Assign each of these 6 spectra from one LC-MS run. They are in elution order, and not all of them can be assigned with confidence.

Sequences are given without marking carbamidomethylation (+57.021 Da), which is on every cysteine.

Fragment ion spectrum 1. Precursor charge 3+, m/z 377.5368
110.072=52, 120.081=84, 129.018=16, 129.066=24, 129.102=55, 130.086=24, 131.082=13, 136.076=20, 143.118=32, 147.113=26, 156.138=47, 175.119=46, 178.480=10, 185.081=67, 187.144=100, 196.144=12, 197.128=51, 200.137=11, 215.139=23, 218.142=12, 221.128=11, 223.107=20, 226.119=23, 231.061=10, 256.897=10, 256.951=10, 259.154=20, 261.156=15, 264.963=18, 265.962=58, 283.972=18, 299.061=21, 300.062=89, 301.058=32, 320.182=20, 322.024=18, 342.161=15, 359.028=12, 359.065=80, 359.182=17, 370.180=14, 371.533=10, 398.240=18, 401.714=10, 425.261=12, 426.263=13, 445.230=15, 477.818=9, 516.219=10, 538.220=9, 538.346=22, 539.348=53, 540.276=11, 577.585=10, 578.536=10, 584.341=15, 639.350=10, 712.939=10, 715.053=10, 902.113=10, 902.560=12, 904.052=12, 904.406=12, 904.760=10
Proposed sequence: QISYHQINK
Confidence: 90%
Monoisotopic mass: 1129.5880 Da; Intensity explained: 18%; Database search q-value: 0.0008; Observed mass: 1129.589 Da; Order not fixed by the main ion series: Q1-I2, H5-I7
Peak labels: imm(H) 110.07; y(1)-H2O 129.10; y(1)-NH3 130.09; y(2) 2+ 131.08; imm(Y) 136.08; y(1) 147.11; y(2) 261.16; y(5) 2+ 320.18; b(6)-H2O 2+ 370.18; p-H2O 3+ 371.53; y(6) 2+ 401.71; y(7) 2+ 445.23; y(5) 639.35

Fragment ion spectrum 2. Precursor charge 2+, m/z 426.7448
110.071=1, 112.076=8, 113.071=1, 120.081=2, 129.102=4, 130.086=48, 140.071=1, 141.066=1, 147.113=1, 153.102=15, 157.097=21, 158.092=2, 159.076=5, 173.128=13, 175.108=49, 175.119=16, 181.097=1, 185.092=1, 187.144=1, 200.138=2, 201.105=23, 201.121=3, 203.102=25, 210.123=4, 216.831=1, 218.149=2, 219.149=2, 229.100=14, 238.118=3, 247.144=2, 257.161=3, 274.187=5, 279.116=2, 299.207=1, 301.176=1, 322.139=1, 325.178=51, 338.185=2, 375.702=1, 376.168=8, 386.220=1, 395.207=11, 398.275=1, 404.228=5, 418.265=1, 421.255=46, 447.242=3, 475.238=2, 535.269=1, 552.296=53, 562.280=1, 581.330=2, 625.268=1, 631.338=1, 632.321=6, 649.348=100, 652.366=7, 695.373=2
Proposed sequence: SLAYSLAK
Confidence: 90%
Monoisotopic mass: 851.4753 Da; Intensity explained: 14%; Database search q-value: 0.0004; Observed mass: 851.475 Da; Order not fixed by the main ion series: S1-L2, S5-L6
Peak labels: y(1)-H2O 129.10; y(1)-NH3 130.09; y(1) 147.11; a(2) 173.13; y(2)-H2O 200.14; b(2) 201.12; y(2) 218.15; y(4) 418.27; y(5) 581.33; y(6) 652.37

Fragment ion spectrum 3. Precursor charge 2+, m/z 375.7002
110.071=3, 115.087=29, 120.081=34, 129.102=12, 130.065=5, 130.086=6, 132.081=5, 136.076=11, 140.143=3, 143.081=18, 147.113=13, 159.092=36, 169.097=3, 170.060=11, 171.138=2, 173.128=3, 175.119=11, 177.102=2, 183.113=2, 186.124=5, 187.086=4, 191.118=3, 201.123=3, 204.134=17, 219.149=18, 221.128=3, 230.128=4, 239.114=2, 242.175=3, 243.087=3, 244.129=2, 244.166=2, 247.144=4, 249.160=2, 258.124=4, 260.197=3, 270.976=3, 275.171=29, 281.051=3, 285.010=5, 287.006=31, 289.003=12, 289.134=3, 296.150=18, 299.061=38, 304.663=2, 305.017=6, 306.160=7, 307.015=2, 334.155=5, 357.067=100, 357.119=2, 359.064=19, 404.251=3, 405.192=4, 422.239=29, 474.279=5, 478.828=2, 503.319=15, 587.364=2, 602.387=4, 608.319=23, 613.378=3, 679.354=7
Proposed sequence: AAWFAGK
Confidence: 99%
Monoisotopic mass: 749.3861 Da; Intensity explained: 42%; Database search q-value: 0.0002; Observed mass: 749.386 Da; Order not fixed by the main ion series: none
Peak labels: a(2) 115.09; imm(F) 120.08; y(1)-H2O 129.10; y(1)-NH3 130.09; b(2) 143.08; y(1) 147.11; imm(W) 159.09; y(2)-H2O 186.12; y(2) 204.13; y(3) 275.17; y(5)-NH3 2+ 296.15; y(5) 2+ 304.66; internal AWF 405.19; y(4) 422.24; y(5) 608.32; y(6) 679.35

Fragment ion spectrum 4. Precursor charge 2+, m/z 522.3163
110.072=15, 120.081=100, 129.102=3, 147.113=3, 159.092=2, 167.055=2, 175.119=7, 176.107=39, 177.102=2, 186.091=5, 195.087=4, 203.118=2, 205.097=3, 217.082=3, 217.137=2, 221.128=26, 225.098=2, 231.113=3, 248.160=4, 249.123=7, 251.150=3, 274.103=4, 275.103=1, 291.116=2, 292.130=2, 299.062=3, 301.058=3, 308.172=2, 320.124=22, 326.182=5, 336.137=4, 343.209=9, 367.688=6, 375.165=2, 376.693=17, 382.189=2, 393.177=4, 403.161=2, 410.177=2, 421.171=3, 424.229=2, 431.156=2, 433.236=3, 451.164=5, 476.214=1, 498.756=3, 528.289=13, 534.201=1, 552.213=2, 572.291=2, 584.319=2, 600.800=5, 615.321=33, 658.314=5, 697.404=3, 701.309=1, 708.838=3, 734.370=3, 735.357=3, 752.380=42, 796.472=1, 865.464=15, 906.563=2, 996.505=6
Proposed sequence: HGIIYLVTK
Confidence: 90%
Monoisotopic mass: 1042.6175 Da; Intensity explained: 8%; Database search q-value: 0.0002; Observed mass: 1042.618 Da; Order not fixed by the main ion series: I4-Y5
Peak labels: imm(H) 110.07; y(1)-H2O 129.10; y(1) 147.11; b(2) 195.09; y(2) 248.16; b(3) 308.17; b(5) 584.32; b(6) 697.40; b(7) 796.47; y(8) 906.56
Probable co-eluting peptide: FTDGFMIHSGQPAR [z=3] - y(1) 175.12; b(2) 249.12; y(3) 343.21; b(4) 421.17; y(5) 528.29; y(6) 615.32; y(7) 752.38; y(8) 865.46; y(9) 996.51

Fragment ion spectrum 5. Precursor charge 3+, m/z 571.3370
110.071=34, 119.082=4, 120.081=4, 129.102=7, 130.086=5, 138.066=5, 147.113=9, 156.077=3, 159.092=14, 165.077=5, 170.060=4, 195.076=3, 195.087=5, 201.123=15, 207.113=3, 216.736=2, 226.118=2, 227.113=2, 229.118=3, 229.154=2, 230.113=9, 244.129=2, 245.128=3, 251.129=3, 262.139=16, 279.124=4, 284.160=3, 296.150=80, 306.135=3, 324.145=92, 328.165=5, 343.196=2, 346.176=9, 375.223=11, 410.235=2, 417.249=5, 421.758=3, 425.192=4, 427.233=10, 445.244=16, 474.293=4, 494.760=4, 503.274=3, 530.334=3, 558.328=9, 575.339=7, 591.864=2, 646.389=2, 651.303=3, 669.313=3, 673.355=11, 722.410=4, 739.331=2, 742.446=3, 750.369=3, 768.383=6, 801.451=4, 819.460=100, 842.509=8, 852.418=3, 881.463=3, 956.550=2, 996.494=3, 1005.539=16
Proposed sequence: DLSTLLLAKDK(gg)PVGK
Confidence: 60%
Not ruled out: DLSTLLLAK(gg)DKPVGK 30%
The peaks do not settle the modification site.
Observed mass: 1710.989 Da
Peak labels under the best match: y(1)-H2O 129.10; y(1)-NH3 130.09; y(1) 147.11; a(2) 201.12; b(2) 229.12; y(10) 2+ 591.86; y(13) 2+ 742.45; y(8) 956.55
Probable co-eluting peptide: HWPFTVIDK [z=2] - y(2) 262.14; b(2) 324.15; y(3) 375.22; y(4) 474.29; y(5) 575.34; b(5) 669.31; y(6) 722.41; b(6) 768.38; y(7) 819.46; b(7) 881.46; b(8) 996.49; y(8) 1005.54

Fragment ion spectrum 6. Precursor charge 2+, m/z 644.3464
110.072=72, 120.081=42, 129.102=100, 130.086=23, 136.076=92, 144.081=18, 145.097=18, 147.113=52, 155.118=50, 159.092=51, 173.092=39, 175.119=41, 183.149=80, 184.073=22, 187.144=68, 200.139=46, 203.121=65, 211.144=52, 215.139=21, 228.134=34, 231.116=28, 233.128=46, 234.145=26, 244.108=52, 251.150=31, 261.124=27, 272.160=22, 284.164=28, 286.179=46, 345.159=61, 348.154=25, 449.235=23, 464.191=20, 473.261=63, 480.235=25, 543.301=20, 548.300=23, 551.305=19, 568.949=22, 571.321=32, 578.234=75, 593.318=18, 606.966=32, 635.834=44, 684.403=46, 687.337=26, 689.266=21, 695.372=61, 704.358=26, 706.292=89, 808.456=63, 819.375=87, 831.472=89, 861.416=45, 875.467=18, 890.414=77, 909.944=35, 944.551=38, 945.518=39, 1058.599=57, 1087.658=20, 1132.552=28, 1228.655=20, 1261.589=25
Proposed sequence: WGVHLFVGGTSK
Confidence: 99%
Monoisotopic mass: 1286.6772 Da; Intensity explained: 30%; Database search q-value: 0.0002; Observed mass: 1286.678 Da; Order not fixed by the main ion series: G8-T10
Peak labels: imm(H) 110.07; imm(F) 120.08; y(1)-H2O 129.10; y(1)-NH3 130.09; y(1) 147.11; imm(W) 159.09; y(2) 234.15; b(2) 244.11; y(5) 449.24; y(9) 2+ 473.26; b(4) 480.24; y(6) 548.30; y(11) 2+ 551.31; b(5) 593.32; p-NH3 2+ 635.83; y(7) 695.37; y(8) 808.46; y(9) 945.52
Probable co-eluting peptide: VMNLFLSSHIK [z=2] - b(2) 231.12; b(3) 345.16; y(5) 571.32; y(6) 684.40; y(7) 831.47; y(8) 944.55; y(9) 1058.60

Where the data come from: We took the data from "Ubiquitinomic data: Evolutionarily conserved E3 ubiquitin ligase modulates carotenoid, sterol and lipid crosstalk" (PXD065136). organism=Phaffia rhodozyma. Proteins were extracted from 12 h cultures in urea buffer, alkylated with iodoacetamide, digested with trypsin and desalted on C18. K-ε-GG peptides were enriched by antibody. Analysis used nanoLC C18 on a Q Exactive HF-X in positive mode, DDA top20 with HCD. Recorded for this sample: strain: CBS 6938; genotype: wild type; material: cells; time: 12 h culture; extract: K-ε-GG ubiquitin remnant peptide enrichment. Proteins were proteolysed with trypsin. How were the spectra acquired? On Q Exactive HF-X, using HCD.